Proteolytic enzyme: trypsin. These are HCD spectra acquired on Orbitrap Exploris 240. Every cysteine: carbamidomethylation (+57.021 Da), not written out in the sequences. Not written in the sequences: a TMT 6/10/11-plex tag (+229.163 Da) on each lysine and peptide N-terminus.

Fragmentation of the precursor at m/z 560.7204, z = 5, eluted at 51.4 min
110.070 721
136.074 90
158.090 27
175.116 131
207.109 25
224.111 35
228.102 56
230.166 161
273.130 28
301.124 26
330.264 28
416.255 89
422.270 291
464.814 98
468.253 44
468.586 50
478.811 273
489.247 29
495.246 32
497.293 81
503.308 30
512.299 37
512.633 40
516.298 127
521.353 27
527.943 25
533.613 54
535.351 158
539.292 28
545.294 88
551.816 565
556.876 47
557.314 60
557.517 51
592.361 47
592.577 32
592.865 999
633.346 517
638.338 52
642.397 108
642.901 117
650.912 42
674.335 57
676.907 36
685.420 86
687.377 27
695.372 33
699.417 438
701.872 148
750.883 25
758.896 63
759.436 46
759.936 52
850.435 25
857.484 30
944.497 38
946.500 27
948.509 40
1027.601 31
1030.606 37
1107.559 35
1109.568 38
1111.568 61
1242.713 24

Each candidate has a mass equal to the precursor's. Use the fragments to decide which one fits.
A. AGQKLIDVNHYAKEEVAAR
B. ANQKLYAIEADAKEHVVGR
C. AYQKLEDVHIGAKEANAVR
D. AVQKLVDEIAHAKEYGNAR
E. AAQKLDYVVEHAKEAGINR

Best fit: A
Matching b and y ions: 18 for A, 1 for B, 1 for C, 1 for D and 1 for E.

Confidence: 99%
Peak labels:
592.865 → b7++
110.070 → H immonium
551.816 → y8++
633.346 → y9++
699.417 → b9++
422.270 → b4++
478.811 → b5++
230.166 → cleaved tag
535.351 → b6++
701.872 → y10++
175.116 → y1
516.298 → y7++
642.901 → b8++ 13C
642.397 → b8++
136.074 → Y immonium
416.255 → y4
545.294 → y5
758.896 → y11++
557.314 → precursor-NH3^5
674.335 → y6
759.936 → b10-NH3++ 13C
557.517 → precursor-NH3^5 13C
468.586 → y10+++ 13C
759.436 → b10-NH3++
468.253 → y10+++
512.633 → b10+++ 13C
512.299 → b10+++
273.130 → internal HY-CO
539.292 → y12+++
687.377 → internal AKEE
158.090 → y1-NH3
301.124 → internal HY